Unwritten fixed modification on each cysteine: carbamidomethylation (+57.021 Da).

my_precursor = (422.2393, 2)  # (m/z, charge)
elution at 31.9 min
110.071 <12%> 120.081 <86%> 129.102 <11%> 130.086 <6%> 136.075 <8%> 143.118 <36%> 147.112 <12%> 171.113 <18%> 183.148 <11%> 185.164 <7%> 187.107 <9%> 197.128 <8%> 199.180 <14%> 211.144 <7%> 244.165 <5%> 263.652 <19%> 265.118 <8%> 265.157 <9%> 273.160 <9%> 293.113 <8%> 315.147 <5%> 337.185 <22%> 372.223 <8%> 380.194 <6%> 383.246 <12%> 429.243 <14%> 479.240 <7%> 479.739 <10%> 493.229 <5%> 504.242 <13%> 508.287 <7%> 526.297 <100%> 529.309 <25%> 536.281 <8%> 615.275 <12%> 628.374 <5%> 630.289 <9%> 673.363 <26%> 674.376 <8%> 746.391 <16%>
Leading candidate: GLFPGPQK - high, 99%
Monoisotopic mass: 842.4650 Da; Bonds covered: 5 of 7; Residues the ladder does not order: G1-L2, P6-Q7
Peak labels: 120.08 = imm. F | 129.10 = y1-H2O | 130.09 = y1-NH3 | 143.12 = a2 | 147.11 = y1 | 171.11 = b2 | 263.65 = y5^2+ | 337.19 = y6^2+ | 372.22 = y3 | 380.19 = internal PGPQ | 429.24 = y4 | 526.30 = y5 | 673.36 = y6

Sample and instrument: Recorded for this sample: run type: standard. Fragment ions were generated by HCD. No biological sample was used; the peptides were synthesised.